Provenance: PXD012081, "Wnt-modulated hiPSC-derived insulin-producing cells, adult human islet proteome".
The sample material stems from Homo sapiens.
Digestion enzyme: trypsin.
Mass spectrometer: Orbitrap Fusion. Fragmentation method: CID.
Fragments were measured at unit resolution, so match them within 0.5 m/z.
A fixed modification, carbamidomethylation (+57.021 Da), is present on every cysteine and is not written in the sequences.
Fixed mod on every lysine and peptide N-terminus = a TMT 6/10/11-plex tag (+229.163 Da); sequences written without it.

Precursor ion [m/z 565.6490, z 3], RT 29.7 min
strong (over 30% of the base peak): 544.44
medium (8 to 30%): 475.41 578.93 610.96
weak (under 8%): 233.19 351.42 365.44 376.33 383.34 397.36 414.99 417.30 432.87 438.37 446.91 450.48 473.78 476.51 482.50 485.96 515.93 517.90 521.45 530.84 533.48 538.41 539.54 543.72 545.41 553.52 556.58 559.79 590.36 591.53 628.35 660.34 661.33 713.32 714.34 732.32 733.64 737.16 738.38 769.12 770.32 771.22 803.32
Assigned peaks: 376.33: y1 | 397.36: b4^2 | 446.91: b5^2 | 475.41: y2 | 476.51: y2 13C | 482.50: b6^2 | 517.90: b7^2 | 544.44: b8-H2O^2 | 553.52: b8^2 | 590.36: y3 | 591.53: y3 13C | 610.96: b9^2 | 660.34: b10^2 | 661.33: y4 | 732.32: y5
Call: RM(ox)MEVAAADVK
How sure: 0.55
Could also be: RMM(ox)EVAAADVK, 0.45
The fragments leave the site open.
Species: Homo sapiens
Observed mass: 1693.925 Da